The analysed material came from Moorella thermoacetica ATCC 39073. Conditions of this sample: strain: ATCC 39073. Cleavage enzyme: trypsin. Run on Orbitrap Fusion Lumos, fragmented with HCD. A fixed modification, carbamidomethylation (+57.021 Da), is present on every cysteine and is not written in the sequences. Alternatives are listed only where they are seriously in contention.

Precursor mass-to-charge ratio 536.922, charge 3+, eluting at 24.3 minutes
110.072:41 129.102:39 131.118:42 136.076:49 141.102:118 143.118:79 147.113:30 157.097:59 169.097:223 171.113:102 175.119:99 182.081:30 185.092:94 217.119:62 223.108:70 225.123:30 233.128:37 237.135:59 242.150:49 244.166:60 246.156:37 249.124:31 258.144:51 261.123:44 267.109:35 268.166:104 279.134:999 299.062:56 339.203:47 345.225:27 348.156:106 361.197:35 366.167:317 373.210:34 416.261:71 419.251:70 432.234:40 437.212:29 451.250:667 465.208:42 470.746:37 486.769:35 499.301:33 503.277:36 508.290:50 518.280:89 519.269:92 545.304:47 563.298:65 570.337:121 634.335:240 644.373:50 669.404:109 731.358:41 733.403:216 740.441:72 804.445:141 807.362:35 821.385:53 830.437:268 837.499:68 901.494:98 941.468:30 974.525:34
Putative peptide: LTHPEGDGAGGNAAWR, good, 90%
Calculated mass: 1607.7441 Da
Matched intensity: 5%
Backbone bonds with an ion: 6 of 15
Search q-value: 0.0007
Protein match: Flagellar biosynthesis protein FlhF (Moth_0791, Q2RKD0)
Organism: Moorella thermoacetica
Assignments:
110.072 41 Imm-H
129.102 39 none
131.118 42 none
136.076 49 none
141.102 118 none
143.118 79 none
147.113 30 none
157.097 59 none
169.097 223 none
171.113 102 none
175.119 99 y1
182.081 30 none
185.092 94 none
217.119 62 none
223.108 70 none
225.123 30 none
233.128 37 none
237.135 59 none
242.150 49 none
244.166 60 none
246.156 37 none
249.124 31 none
258.144 51 none
261.123 44 none
267.109 35 none
268.166 104 none
279.134 999 none
299.062 56 none
339.203 47 none
345.225 27 none
348.156 106 none
361.197 35 y2
366.167 317 none
373.210 34 none
416.261 71 none
419.251 70 none
432.234 40 y3
437.212 29 none
451.250 667 none
465.208 42 none
470.746 37 none
486.769 35 none
499.301 33 none
503.277 36 y4
508.290 50 none
518.280 89 none
519.269 92 none
545.304 47 none
563.298 65 none
570.337 121 none
634.335 240 none
644.373 50 none
669.404 109 none
731.358 41 y7
733.403 216 none
740.441 72 none
804.445 141 none
807.362 35 b8
821.385 53 none
830.437 268 none
837.499 68 none
901.494 98 none
941.468 30 none
974.525 34 none
Apparently also in the isolation window: VAPAVAM(ox)AVAR [z=2] - b2 171.113, y2 246.156, b3 268.166, b4 339.203, y3 345.225, y4 416.261, y5 563.298, y6 634.335, y7 733.403, y9 901.494